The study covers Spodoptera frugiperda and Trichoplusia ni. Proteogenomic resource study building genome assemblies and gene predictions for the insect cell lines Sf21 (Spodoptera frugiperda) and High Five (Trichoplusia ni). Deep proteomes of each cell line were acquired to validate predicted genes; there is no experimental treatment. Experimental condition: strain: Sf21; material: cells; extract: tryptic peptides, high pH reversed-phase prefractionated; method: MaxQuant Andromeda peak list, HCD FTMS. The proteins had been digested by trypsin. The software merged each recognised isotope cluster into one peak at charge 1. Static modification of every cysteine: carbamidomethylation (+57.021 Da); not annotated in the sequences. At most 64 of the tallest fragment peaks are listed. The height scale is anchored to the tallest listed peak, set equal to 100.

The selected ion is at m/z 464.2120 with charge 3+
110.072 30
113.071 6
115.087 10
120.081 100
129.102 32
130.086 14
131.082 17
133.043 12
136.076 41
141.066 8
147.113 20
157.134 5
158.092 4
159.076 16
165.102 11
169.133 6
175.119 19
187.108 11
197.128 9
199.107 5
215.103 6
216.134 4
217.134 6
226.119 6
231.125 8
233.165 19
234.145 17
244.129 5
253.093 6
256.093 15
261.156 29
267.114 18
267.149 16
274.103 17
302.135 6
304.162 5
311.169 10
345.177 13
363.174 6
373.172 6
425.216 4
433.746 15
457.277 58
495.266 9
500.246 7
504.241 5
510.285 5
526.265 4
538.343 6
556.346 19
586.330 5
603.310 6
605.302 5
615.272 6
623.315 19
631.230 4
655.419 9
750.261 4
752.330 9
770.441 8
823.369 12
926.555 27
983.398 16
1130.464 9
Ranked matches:
1. IFFCAHDHESK [0.99]
Modifications: only the fixed ones | Monoisotopic mass: 1389.6136 Da | Error: +0.4 ppm | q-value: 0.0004 | Observed mass: 1389.614 Da | Order not fixed by the main ion series: I1-F2, H8-E9
Assignments: y1 +K 147.113; y2 +S 234.145; y4 +HE 500.246; y5 +D 615.272; y6 +H 752.330; y7 +A 823.369; y8 +C 983.398; y9 +F 1130.464; b2 +IF 261.156; y1-H2O 129.102; y1-NH3 130.086; y2-H2O 216.134; y3-H2O 345.177; a2 233.165; imm(H) 110.072; imm(F) 120.081; imm(C(cam)) 133.043